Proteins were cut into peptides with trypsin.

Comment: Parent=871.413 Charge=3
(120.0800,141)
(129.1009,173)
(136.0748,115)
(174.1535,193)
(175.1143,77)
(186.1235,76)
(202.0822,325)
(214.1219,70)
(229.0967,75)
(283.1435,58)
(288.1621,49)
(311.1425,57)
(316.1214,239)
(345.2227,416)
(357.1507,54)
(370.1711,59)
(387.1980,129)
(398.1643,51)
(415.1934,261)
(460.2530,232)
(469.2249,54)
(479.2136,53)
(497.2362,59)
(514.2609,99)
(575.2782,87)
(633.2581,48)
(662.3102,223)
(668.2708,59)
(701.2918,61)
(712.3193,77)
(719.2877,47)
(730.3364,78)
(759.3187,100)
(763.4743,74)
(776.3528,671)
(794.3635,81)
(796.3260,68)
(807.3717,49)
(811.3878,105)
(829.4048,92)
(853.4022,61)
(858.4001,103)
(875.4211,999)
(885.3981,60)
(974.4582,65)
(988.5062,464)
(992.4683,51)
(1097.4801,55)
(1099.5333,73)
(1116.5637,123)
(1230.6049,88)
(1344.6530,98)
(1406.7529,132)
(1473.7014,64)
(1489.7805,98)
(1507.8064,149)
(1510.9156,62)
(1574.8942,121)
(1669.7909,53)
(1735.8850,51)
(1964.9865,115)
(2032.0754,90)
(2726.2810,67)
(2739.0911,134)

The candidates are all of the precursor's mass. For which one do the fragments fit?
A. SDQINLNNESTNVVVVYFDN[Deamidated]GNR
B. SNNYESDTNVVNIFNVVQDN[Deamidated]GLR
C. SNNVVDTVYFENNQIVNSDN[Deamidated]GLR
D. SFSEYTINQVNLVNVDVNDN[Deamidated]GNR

Choice C (SNNVVDTVYFENNQIVNSDN[Deamidated]GLR). The b and y ion matches total 0 for A, 5 for B, 18 for C and 0 for D.

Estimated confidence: high
Assignments: y3 (345.22), y4 (460.25), y5 (575.28), y6 (662.31), y7 (776.35), y8 (875.42), y9 (988.51), y10 (1116.56), y11 (1230.60), y12 (1344.65), y13 (1473.70), b2 (202.08), b3 (316.12), b4 (415.19), b5 (514.26), b7 (730.34), b8 (829.40), b9 (992.47), y8-NH3 (858.40), b4-NH3 (398.16), b5-NH3 (497.24), b7-H2O (712.32), b8-H2O (811.39), b9-H2O (974.46), a4 (387.20), int(NNQ) (357.15), int(DTVY) (479.21), F immonium (120.08), Y immonium (136.07)